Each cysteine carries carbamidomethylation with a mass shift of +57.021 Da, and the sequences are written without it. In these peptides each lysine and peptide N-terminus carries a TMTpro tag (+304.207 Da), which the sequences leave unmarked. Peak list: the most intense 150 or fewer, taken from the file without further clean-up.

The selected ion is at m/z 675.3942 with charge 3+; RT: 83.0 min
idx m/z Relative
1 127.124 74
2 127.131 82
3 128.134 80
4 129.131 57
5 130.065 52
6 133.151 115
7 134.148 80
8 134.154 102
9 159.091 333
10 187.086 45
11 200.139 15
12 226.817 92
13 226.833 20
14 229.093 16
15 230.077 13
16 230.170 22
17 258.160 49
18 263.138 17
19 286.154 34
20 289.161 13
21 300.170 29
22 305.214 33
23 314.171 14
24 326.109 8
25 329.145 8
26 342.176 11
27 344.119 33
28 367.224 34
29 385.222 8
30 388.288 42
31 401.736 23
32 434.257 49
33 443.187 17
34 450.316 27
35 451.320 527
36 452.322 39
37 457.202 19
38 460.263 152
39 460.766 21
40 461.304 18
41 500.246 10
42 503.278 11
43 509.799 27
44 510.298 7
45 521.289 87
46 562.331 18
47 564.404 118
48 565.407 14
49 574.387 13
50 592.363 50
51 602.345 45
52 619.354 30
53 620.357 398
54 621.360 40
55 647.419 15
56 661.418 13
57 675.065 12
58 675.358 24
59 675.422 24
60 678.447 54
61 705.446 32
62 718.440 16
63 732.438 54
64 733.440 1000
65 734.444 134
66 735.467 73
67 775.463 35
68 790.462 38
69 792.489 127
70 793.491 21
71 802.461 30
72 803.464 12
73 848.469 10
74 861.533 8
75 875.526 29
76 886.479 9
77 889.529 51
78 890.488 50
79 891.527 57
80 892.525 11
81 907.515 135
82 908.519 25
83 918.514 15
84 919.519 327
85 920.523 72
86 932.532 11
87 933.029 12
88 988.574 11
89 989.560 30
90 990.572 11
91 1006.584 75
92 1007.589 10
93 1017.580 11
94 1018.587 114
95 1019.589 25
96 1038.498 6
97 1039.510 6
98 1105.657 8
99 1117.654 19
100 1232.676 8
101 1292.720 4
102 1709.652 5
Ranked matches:
1) ESVIWVVDGGNIK, probability 99%
PTMs: only the fixed ones
Elemental formula: C80[13C]14H152N18[15N]4O26
Matched intensity: 82%
Bond coverage: 12 of 12
Annotation:
m/z 451.320: y1
m/z 564.404: y2
m/z 678.447: y3
m/z 735.467: y4
m/z 792.489: y5
m/z 907.515: y6
m/z 1006.584: y7
m/z 1105.657: y8
m/z 434.257: b1
m/z 521.289: b2
m/z 620.357: b3
m/z 733.440: b4
m/z 919.519: b5
m/z 1018.587: b6
m/z 1117.654: b7
m/z 1232.676: b8
m/z 661.418: y3-NH3
m/z 718.440: y4-NH3
m/z 775.463: y5-NH3
m/z 890.488: y6-NH3
m/z 988.574: y7-H2O
m/z 989.560: y7-NH3
m/z 503.278: b2-H2O
m/z 602.345: b3-H2O
m/z 592.363: a3
m/z 705.446: a4
m/z 891.527: a5
m/z 229.093: GGN internal
m/z 230.077: DGG internal
m/z 258.160: WV-CO internal
m/z 286.154: WV internal
m/z 300.170: IW internal
m/z 314.171: VVD internal
m/z 329.145: VDGG internal
m/z 342.176: GGNI internal
m/z 344.119: DGGN internal
m/z 385.222: WVV internal
m/z 500.246: WVVD internal
m/z 159.091: immonium W
m/z 305.214: intact tag
m/z 127.124: tag reporter
m/z 127.131: tag reporter
m/z 128.134: tag reporter
m/z 129.131: tag reporter
m/z 133.151: tag reporter
m/z 134.148: tag reporter
m/z 134.154: tag reporter
m/z 452.322: y1 iso1
m/z 565.407: y2 iso1
m/z 621.360: b3 iso1
m/z 734.444: b4 iso1
m/z 793.491: y5 iso1
m/z 892.525: a5 iso1
m/z 908.519: y6 iso1
m/z 920.523: b5 iso1
m/z 990.572: y7-NH3 iso1
m/z 1007.589: y7 iso1
m/z 1019.589: b6 iso1

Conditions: Proteolytic enzyme: trypsin. Data were collected on Orbitrap Fusion Lumos.